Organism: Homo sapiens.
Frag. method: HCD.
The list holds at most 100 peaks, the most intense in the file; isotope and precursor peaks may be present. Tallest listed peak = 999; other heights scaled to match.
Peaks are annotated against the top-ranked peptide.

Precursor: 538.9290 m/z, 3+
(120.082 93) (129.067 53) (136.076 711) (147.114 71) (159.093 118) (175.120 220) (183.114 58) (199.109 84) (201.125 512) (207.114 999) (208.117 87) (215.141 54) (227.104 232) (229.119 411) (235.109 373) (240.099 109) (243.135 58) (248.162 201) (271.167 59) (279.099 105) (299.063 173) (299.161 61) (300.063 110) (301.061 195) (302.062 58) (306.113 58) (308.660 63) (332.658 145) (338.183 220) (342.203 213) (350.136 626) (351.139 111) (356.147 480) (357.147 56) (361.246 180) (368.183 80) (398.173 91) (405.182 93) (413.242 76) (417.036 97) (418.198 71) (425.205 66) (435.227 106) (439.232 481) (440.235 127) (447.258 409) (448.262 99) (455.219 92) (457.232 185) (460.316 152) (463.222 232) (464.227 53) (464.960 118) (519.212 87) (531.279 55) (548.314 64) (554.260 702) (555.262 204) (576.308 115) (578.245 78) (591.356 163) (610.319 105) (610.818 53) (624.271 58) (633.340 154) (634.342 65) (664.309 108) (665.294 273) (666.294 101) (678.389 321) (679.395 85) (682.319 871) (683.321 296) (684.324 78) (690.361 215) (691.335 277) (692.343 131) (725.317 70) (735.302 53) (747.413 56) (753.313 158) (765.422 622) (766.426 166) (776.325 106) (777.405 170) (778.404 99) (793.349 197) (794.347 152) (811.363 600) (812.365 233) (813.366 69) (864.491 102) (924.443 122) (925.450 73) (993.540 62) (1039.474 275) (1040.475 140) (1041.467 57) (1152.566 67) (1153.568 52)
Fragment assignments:
136.076	immonium Y
175.120	y1
201.125	internal DL-28
207.114	a2
208.117	a2 13C
215.141	internal IE-28
229.119	internal DL
235.109	b2
243.135	internal IE
279.099	internal YD
332.658	y5-18^2
338.183	y2
342.203	internal DLL
350.136	b3
351.139	b3 13C
435.227	a4
439.232	y3
440.235	y3 13C
457.232	internal DLLD
463.222	b4
464.227	b4 13C
548.314	a5
554.260	y4
555.262	y4 13C
576.308	b5
664.309	y5-18
665.294	y5-17
666.294	y5-17 13C
682.319	y5
683.321	y5 13C
684.324	y5 13C2
691.335	b6
692.343	b6 13C
793.349	y6-18
794.347	y6-18 13C
811.363	y6
812.365	y6 13C
813.366	y6 13C2
924.443	y7
925.450	y7 13C
1039.474	y8
1040.475	y8 13C
1152.566	y9
1153.568	y9 13C
Proposed peptide: AYDLLDIEQDTYR
Reliability: 0.99
Modified residues: none
Molecular formula: C71H107N17O26
Intensity explained: 61%
Protein: Syntaxin-binding protein 2 (STXBP2, Q15833)
Taxon: Homo sapiens
Precursor neutral mass: 1613.765 Da